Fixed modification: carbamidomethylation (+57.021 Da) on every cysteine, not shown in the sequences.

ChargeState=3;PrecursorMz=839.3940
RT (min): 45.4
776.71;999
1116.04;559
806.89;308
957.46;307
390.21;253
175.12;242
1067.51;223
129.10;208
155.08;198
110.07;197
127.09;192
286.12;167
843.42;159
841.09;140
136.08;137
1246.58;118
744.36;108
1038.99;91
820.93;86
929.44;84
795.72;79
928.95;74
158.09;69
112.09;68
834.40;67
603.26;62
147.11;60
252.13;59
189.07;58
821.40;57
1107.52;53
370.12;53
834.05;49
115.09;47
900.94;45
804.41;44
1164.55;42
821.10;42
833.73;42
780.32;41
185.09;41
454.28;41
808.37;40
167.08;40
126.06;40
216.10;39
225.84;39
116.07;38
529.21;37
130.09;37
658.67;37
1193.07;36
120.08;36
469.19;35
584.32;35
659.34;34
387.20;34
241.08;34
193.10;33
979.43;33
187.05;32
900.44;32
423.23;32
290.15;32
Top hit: MGPPGYGGNPSVRPGLAQSGMDQSR, 99%
PTMs: none
Chemical formula: C104H166N34O35S2
Precursor mass error: -3.8 ppm
Share of listed intensity explained: 69%
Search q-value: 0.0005
Organism: Homo sapiens
Precursor neutral mass: 2515.160 Da
Ions assigned:
m/z 112.09: Imm-R-NH3
m/z 127.09: internal GP-CO
m/z 136.08: Imm-Y
m/z 155.08: internal GP
m/z 158.09: y1-NH3
m/z 167.08: internal PS-H2O
m/z 175.12: y1
m/z 185.09: internal PS
m/z 189.07: b2
m/z 216.10: internal QS
m/z 252.13: internal GPP
m/z 286.12: b3
m/z 390.21: y3
m/z 603.26: b6
m/z 744.36: y22 3+
m/z 776.71: y23 3+
m/z 780.32: y7
m/z 795.72: y24 3+
m/z 833.73: prec-NH3 3+
m/z 843.42: y16 2+
m/z 900.44: y17 2+
m/z 900.94: y17 2+ iso1
m/z 928.95: y18 2+
m/z 957.46: y19 2+
m/z 979.43: y9
m/z 1038.99: y20 2+
m/z 1067.51: y21 2+
m/z 1107.52: y22-NH3 2+
m/z 1116.04: y22 2+
m/z 1164.55: y23 2+
m/z 1193.07: y24 2+
m/z 1246.58: y12

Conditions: The specimen is from Homo sapiens. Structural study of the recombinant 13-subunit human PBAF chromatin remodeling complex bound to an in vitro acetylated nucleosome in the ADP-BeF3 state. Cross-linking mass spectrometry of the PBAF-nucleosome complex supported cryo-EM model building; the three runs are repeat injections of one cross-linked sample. The sample: strain: Expi293F; material: purified recombinant PBAF complex bound to acetylated nucleosome; treatment: DSS cross-linking with ADP-BeF3. Proteolysis was carried out with trypsin. Precursors were fragmented using HCD; instrument: Q Exactive.